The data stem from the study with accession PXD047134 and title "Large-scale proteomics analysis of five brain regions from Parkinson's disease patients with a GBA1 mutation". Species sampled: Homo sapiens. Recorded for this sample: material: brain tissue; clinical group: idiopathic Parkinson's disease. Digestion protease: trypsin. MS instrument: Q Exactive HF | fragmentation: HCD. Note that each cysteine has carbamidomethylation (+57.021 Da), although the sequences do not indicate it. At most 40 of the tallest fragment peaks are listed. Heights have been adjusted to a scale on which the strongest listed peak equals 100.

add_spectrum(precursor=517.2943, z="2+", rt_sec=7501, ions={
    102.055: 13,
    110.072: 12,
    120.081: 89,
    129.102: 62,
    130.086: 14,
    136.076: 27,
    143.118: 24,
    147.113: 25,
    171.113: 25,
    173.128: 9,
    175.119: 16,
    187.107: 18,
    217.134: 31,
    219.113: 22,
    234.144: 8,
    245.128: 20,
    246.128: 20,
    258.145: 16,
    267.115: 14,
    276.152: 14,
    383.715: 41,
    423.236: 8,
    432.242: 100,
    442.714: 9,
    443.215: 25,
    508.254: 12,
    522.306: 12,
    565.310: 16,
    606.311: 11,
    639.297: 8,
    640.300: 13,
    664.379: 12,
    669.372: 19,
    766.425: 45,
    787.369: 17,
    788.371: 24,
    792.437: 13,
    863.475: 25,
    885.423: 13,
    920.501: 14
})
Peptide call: LGAGAVAYGVR (high)
Mods: none
Elemental formula: C46H76N14O13
Explained intensity: 31%
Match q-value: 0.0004
Taxon: Homo sapiens
Observed mass: 1032.574 Da
Peptide ends: one end was not made by the enzyme
Stretches of unproven order: G4-A5, A7-V10
Fragment assignments:
  175.119 y(1)
  565.310 y(5)
  664.379 y(6)
  792.437 y(8)
  863.475 y(9)
  432.242 y(9)++
  920.501 y(10)
  171.113 b(2)
  522.306 b(7)-H2O
  143.118 a(2)
  136.076 Imm-Y